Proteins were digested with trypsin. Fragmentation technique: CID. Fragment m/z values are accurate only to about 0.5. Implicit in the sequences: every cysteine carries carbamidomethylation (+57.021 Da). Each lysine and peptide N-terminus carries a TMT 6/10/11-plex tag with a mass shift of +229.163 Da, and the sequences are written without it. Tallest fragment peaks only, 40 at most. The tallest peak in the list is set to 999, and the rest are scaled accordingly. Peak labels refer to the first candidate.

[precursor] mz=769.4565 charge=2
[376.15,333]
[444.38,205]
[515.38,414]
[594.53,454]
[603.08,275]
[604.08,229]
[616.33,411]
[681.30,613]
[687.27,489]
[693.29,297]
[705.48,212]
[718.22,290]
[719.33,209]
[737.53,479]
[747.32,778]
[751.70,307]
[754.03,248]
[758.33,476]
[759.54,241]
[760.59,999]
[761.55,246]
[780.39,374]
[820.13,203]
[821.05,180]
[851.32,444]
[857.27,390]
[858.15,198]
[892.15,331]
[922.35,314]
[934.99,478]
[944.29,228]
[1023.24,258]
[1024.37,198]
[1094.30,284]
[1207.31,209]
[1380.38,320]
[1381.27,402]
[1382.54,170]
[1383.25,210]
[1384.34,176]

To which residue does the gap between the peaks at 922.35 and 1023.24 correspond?
It works out to 100.89, which fits threonine (T) (residue mass 101.05).

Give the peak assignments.
y(1) +K = 376.15, y(4) +SSM = 681.30, y(5) +V = 780.39, y(6) +A = 851.32, y(7) +A = 922.35, y(8) +T = 1023.24, y(9) +A = 1094.30, y(10) +L = 1207.31, b(2) +TL = 444.38, b(3) +A = 515.38, b(4) +T = 616.33, b(5) +A = 687.27, b(6) +A = 758.33, b(7) +V = 857.27, b(8) +S = 944.29, precursor-H2O^2+ = 760.59, b(7) 13C = 858.15, y(8) 13C = 1024.37

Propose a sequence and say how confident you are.
TLATAAVSSMK
Chance of being right: 0.99
Not ruled out: nothing close

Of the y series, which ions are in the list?
y1, y4, y5, y6, y7, y8, y9 and y10.

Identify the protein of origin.
Gamma-adducin (ADD3, Q9UEY8, Homo sapiens), residues 234 to 244; it is shared, with other genes numbering 1.

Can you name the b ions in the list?
b2, b3, b4, b5, b6, b7 and b8.